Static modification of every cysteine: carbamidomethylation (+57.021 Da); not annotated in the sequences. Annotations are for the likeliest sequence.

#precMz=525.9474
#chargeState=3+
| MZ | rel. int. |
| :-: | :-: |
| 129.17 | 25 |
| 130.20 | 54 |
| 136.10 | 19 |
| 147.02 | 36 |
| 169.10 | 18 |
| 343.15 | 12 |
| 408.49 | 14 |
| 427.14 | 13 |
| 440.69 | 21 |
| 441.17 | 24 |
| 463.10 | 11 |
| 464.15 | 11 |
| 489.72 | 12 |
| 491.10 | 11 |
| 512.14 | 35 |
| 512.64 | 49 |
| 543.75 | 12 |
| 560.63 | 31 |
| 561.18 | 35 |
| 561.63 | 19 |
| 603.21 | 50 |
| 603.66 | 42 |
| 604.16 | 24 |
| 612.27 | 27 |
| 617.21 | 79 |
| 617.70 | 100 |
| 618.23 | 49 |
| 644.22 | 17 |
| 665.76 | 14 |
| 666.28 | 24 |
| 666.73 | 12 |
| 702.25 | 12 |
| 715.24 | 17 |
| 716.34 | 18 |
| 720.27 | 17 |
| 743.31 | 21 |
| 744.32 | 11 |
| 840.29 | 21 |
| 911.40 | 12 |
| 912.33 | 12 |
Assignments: 147.02 -> y1, 343.15 -> y3, 543.75 -> y9++, 612.27 -> y10++, 408.49 -> y10+++, 491.10 -> b4, 720.27 -> b6, 512.64 -> b8++, 561.18 -> b9++, 617.70 -> b10++, 666.28 -> b11++, 715.24 -> b12++, 129.17 -> y1-H2O, 702.25 -> b6-H2O
Possible identities:
  (pyro)-QEIHDNFRPLPVK, high
Modified residues: cyclisation to pyroglutamate on the N-terminus; Theoretical neutral mass: 1574.8205 Da; Mass error: -0.1 ppm; Explained intensity: 37%; Cleavages seen: 8 of 12; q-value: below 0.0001; Measured neutral mass: 1574.820 Da; Stretches of unproven order: Q1-I3, D5-N6, F7-R8

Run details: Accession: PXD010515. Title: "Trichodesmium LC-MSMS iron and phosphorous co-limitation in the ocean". The sample was sourced from Trichodesmium erythraeum IMS101. Sample conditions: strain: IMS101. For digestion, trypsin was used. The experiment used Orbitrap Fusion as its mass spectrometer. Expect fragment mass errors of up to 0.5 m/z.